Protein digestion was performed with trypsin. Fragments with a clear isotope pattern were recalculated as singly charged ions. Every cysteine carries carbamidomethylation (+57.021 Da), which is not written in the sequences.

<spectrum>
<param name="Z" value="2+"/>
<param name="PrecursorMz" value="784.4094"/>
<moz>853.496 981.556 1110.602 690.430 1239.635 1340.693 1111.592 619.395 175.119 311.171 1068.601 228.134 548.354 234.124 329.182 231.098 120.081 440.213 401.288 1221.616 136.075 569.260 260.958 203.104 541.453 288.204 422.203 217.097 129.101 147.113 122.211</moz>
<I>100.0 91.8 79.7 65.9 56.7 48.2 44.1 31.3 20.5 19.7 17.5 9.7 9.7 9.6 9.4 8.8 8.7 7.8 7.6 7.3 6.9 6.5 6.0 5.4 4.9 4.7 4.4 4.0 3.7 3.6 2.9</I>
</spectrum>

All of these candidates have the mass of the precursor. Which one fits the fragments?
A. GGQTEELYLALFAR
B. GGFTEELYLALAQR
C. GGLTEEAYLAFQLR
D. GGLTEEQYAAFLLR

D fits best. b and y ion matches: 3 for A, 1 for B, 8 for C and 13 for D.

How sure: 0.99
Peaks accounted for: 175.119 is y1, 288.204 is y2, 401.288 is y3, 548.354 is y4, 619.395 is y5, 690.430 is y6, 853.496 is y7, 981.556 is y8, 1110.602 is y9, 1239.635 is y10, 1340.693 is y11, 228.134 is b3, 329.182 is b4, 1221.616 is y10-18, 311.171 is b4-18, 440.213 is b5-18, 569.260 is b6-18, 203.104 is int(TE-28), 231.098 is int(TE), 120.081 is immonium F, 136.075 is immonium Y